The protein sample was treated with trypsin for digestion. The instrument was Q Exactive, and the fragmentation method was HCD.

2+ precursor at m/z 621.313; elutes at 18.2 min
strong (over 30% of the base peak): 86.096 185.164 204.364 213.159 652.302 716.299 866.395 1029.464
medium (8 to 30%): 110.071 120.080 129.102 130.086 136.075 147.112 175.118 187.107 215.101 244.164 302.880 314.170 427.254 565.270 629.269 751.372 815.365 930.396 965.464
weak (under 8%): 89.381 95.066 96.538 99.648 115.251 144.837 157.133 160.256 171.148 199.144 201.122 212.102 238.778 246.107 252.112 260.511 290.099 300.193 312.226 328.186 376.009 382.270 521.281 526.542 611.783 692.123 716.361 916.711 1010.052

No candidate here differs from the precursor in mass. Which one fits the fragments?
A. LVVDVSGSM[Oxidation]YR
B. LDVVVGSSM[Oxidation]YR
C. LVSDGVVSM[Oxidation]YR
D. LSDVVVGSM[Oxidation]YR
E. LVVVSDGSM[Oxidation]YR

Choice A, LVVDVSGSM[Oxidation]YR. Matching the b and y ions to the spectrum gives 9 for A, 5 for B, 4 for C, 3 for D and 6 for E.

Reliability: 99%
Matched peaks: {"86.096": "immonium L/I", "136.075": "immonium Y", "171.148": "VV-CO internal", "175.118": "y1", "185.164": "a2", "187.107": "VS internal", "199.144": "VV internal", "213.159": "b2", "215.101": "VD internal", "312.226": "b3", "314.170": "VVD internal", "427.254": "b4", "565.270": "y5-CH4SO", "629.269": "y5", "652.302": "y6-CH4SO", "716.299": "y6", "751.372": "y7-CH4SO", "815.365": "y7", "866.395": "y8-CH4SO", "930.396": "y8", "965.464": "y9-CH4SO", "1029.464": "y9"}